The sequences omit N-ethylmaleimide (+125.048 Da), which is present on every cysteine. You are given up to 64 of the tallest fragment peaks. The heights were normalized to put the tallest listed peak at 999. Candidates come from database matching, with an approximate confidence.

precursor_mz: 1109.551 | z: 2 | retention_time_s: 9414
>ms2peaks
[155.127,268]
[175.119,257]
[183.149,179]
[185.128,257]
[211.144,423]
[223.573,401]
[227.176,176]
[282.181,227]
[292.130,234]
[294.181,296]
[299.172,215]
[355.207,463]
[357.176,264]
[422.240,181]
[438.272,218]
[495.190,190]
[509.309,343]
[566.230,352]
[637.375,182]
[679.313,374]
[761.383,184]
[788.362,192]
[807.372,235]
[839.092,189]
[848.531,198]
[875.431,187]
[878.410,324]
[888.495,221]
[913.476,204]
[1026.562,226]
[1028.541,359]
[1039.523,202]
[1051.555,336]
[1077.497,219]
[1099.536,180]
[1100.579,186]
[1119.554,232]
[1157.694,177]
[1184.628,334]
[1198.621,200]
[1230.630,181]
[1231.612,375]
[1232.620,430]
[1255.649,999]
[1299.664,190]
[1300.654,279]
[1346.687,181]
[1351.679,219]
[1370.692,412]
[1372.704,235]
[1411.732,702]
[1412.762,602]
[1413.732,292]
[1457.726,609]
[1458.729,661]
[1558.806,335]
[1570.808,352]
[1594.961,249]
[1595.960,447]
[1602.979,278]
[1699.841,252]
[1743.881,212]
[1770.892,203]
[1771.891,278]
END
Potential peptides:
- GVYQAELSADGVYTQTLQFK (prob. 90%)
Elemental formula: C100H152N24O33; Monoisotopic mass: 2217.0954 Da; Intensity explained: 23%; Protein match: Dolichyl-diphosphooligosaccharide--protein glycosyltransferase subunit 2 (OstDelta, Q7K110); Organism: Drosophila melanogaster
What each peak is: 294.18 [y2] | 422.24 [y3] | 761.38 [b7] | 1028.54 [y8] | 1184.63 [y10] | 1299.66 [y11] | 1370.69 [y12] | 1457.73 [y13] | 1458.73 [y13+i] | 1570.81 [y14] | 1699.84 [y15] | 1770.89 [y16] | 1771.89 [y16+i]

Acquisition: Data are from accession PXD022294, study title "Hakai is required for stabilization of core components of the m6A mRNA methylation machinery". Sample origin: Drosophila melanogaster. S2R+ cells depleted by dsRNA over 6 days, MG132 for 6 h before RIPA lysis; SILAC heavy/light lysates mixed 1:1, in-gel trypsin digestion, C18 StageTips; LC-MS/MS on Q Exactive Plus, MaxQuant quantification. The sample: strain: S2R+; material: cells; silac mix: Hakai knockdown (heavy) vs lacZ control knockdown (light), forward. The protease here was trypsin. The spectra come from Q Exactive Plus, and fragmentation was by HCD.